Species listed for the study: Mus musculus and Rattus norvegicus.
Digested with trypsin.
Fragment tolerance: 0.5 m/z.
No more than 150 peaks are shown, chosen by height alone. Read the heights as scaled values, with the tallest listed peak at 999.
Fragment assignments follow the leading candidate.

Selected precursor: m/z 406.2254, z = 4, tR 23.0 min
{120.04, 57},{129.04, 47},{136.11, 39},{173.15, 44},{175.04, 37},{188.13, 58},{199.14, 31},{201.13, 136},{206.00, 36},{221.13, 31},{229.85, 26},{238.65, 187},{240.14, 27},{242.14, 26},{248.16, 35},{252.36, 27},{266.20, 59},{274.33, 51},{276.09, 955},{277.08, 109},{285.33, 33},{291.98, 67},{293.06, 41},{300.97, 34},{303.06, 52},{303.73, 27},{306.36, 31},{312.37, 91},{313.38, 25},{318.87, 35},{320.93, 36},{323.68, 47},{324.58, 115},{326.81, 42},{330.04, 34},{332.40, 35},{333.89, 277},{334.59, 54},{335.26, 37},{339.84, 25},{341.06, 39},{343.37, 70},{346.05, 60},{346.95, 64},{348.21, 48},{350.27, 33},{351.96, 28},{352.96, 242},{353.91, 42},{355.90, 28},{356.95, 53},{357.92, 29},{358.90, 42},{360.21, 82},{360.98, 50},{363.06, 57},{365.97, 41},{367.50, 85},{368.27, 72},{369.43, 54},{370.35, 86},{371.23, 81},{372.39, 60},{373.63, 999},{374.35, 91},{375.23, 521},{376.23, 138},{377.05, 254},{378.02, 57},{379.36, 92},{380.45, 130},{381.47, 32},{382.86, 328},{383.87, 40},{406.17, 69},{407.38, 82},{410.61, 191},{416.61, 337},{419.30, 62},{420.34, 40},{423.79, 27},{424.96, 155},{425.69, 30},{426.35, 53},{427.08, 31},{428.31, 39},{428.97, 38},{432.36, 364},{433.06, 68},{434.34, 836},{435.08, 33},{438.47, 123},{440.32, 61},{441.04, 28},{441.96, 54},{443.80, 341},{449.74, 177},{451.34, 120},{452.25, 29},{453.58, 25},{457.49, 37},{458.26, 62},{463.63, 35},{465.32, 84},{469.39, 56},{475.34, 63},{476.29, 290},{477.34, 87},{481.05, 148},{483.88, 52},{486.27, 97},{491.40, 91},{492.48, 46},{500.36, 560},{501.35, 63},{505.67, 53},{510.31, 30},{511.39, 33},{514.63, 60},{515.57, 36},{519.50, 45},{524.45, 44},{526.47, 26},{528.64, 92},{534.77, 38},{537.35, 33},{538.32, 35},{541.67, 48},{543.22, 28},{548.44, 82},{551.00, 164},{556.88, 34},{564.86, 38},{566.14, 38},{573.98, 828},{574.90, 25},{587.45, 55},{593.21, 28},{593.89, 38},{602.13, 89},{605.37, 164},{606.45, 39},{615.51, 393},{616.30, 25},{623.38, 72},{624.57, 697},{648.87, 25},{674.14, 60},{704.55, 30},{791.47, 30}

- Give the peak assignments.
  m/z 276.09: y2
m/z 375.23: y3
m/z 476.29: y4
m/z 238.65: y4^2
m/z 623.38: y5
m/z 312.37: y5^2
m/z 602.13: y10^2
m/z 548.44: b4
m/z 500.36: b8^2
m/z 573.98: b9^2
m/z 382.86: b9^3
m/z 624.57: b10^2
m/z 416.61: b10^3
m/z 449.74: b11^3
m/z 605.37: y5-18
m/z 491.40: b8-18^2
m/z 615.51: b10-18^2
m/z 120.04: immonium F
m/z 376.23: y3 isotope
m/z 477.34: y4 isotope
m/z 606.45: y5-18 isotope

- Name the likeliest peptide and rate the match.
  YKQKHQSVFTVTR
Est. probability: 98%
Close rivals: n/a

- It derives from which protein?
  Complement C1q subcomponent subunit C (C1qc, Q02105, Mus musculus), residues 115 to 127; it is shared, with other genes numbering 2.